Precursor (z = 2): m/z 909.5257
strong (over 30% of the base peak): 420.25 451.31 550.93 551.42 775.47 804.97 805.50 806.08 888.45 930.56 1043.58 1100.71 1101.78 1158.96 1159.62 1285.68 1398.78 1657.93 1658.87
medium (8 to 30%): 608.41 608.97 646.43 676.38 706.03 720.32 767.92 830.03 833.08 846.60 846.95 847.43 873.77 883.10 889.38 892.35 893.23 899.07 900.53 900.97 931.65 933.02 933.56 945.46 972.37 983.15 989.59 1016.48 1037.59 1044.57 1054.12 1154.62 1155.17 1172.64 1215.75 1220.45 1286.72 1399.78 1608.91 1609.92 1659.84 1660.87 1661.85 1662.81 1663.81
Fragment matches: {"y8": 930.56, "y9 +I": 1043.58, "y10 +E": 1172.64, "y11 +L": 1285.68, "y12 +I": 1398.78, "b1 +[TMTpro]-D": 420.25, "b3 +IL": 646.43, "b4 +E": 775.47, "b5 +I": 888.45, "b6 +G": 945.46, "b7 +A": 1016.48, "y10-H2O": 1154.62, "p-H2O^2+": 900.53, "b5 M+1": 889.38, "y8 M+1": 931.65, "y9 M+1": 1044.57, "y11 M+1": 1286.72}
Top hit: [TMTpro]-DILEIGAQWSILR
Match confidence: 0.99
Alternative assignments: nothing close
Mods: a TMTpro tag on the N-terminus
Chemical formula: C77[13C]7H137N19[15N]2O23
Calculated monoisotopic mass: 1817.0372 Da
Protein match: 26S proteasome non-ATPase regulatory subunit 8 (PSMD8, P48556)
Position in protein: 146-158
Taxon: Homo sapiens
Neutral mass: 1817.037 Da
Order taken from the database: Q8-R13

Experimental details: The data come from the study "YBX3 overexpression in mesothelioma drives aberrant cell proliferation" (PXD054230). The sample was prepared from Homo sapiens. Sample conditions: material: cultured cells; mixed conditions: mesothelioma patient-derived cell lines 7T, 8T, 13T and healthy primary control cells. Protein digestion was performed with trypsin. Instrument: Orbitrap Fusion Lumos; fragmentation: CID. Fragment m/z values are accurate only to about 0.5.